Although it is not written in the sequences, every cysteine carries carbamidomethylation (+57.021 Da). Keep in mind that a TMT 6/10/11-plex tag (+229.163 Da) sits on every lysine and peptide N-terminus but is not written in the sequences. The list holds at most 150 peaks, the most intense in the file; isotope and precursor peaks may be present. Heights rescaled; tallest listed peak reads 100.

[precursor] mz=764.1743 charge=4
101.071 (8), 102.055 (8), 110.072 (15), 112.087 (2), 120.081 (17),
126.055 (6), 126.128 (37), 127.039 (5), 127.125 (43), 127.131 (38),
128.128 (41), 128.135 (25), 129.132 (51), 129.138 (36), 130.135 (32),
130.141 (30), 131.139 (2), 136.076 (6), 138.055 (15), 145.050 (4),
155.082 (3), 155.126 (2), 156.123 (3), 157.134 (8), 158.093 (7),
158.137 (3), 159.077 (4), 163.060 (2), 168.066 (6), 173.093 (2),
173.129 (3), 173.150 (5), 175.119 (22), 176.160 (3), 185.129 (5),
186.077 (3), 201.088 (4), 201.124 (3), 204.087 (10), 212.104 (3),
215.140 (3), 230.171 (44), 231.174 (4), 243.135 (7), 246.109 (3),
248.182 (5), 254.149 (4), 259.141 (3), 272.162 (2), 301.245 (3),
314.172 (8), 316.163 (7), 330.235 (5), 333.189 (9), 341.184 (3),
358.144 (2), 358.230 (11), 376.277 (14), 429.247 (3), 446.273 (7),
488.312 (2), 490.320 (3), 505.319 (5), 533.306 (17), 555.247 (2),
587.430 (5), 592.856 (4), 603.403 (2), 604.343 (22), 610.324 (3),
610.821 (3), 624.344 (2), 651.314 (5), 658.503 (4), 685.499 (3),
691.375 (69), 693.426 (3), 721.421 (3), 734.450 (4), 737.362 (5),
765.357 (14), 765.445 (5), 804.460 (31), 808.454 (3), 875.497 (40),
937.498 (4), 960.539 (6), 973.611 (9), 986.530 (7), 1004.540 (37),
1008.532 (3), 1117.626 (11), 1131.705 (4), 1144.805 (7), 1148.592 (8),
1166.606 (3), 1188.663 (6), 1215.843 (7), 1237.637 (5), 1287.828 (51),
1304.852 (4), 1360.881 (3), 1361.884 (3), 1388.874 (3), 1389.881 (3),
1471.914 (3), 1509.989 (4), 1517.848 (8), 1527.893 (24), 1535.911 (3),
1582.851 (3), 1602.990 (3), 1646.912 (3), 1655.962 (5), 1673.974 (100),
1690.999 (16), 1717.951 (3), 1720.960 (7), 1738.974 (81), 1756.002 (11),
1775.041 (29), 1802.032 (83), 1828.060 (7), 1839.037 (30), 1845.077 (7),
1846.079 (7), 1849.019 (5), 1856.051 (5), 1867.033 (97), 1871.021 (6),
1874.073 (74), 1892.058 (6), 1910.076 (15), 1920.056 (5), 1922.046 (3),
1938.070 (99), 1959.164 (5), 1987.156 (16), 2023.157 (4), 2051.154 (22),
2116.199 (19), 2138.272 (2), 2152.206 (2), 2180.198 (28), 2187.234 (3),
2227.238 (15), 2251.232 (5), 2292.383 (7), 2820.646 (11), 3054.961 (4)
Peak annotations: 175.119 = y1+; 333.189 = y3+; 446.273 = y4+; 533.306 = y5+; 604.343 = y6+; 691.375 = y7+; 804.460 = y8+; 875.497 = y9+; 1004.540 = y10+; 1117.626 = y11+; 1188.663 = y12+; 587.430 = b1+; 1287.828 = b5+; 1388.874 = b6+; 1535.911 = b7+; 158.093 = y1-NH3+; 259.141 = y2-NH3+; 316.163 = y3-NH3+; 429.247 = y4-NH3+; 986.530 = y10-H2O+; 1471.914 = b7-CH4SO+; 1673.974 = b9-CH4SO+; 1802.032 = b10-CH4SO+; 1849.019 = b10-NH3+; 1920.056 = b11-NH3+; 658.503 = a2+; 1360.881 = a6+; 246.109 = int. SAS; 254.149 = int. ALS-H2O; 272.162 = int. ALS; 314.172 = int. ALE; 101.071 = imm. Q; 102.055 = imm. E; 112.087 = imm. R-NH3; 230.171 = intact tag; 126.128 = reporter; 127.125 = reporter; 127.131 = reporter; 128.128 = reporter; 128.135 = reporter; 129.132 = reporter; 129.138 = reporter; 130.135 = reporter; 130.141 = reporter; 131.139 = reporter; 231.174 = intact tag iso1; 1361.884 = a6+ iso1; 1389.881 = b6+ iso1
Hits:
1) KVEKDTM(ox)SDQALEALSASLGTR, probability 99%
Modifications: oxidation on M7; Error: -0.1 ppm; Share of listed intensity explained: 49%; Cleavages seen: 15 of 21; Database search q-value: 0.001; From protein: Calpastatin (CAST, P20810); Taxon: Homo sapiens; Neutral mass: 3052.668 Da; Order taken from the database: V2-D5, S8-Q10, G20-T21

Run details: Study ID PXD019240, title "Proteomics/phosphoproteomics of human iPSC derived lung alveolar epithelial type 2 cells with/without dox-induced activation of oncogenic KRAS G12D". In terms of species, the sample is from Homo sapiens. Recorded for this sample: strain: iPSC line with NKX2-1 GFP and SFTPC tdTomato reporters; material: iPSC-derived alveolar epithelial type 2 cells; genotype: doxycycline-inducible KRAS G12D in AAVS1; extract: whole proteome; tmt mix: doxycycline vs vehicle. The sample was digested using trypsin. Recorded on Q Exactive HF-X. Fragment m/z values are singly charged equivalents where a charge could be assigned, and as recorded otherwise.